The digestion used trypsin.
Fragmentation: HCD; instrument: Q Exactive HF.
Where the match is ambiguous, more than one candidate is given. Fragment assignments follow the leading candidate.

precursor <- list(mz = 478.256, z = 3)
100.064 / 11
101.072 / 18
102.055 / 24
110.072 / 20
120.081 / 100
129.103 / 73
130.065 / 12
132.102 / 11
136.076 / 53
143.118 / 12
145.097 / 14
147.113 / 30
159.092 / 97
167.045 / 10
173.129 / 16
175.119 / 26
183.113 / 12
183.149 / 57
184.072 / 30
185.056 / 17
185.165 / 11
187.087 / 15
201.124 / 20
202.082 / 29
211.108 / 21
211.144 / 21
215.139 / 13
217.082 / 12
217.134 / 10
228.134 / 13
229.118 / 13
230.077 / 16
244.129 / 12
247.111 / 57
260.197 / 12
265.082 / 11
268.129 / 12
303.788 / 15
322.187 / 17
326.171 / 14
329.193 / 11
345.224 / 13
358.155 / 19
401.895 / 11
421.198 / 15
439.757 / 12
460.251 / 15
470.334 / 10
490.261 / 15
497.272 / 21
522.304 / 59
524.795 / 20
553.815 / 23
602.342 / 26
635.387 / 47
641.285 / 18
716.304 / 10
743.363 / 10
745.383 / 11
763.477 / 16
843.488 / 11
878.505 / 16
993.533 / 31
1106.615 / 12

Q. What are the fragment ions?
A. 120.081: Imm-F | 522.304: y4 | 635.387: y5 | 993.533: y8 | 202.082: a2 | 602.342: y10^2 | 175.119: y1 | 553.815: y9^2 | 497.272: y8^2 | 322.187: y2 | 230.077: b2 | 763.477: y6 | 878.505: y7 | 326.171: internal DPI | 1106.615: y9 | 439.757: y7^2 | 401.895: y10^3

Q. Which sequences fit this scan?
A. NDPIDDKLSLFR (almost certain)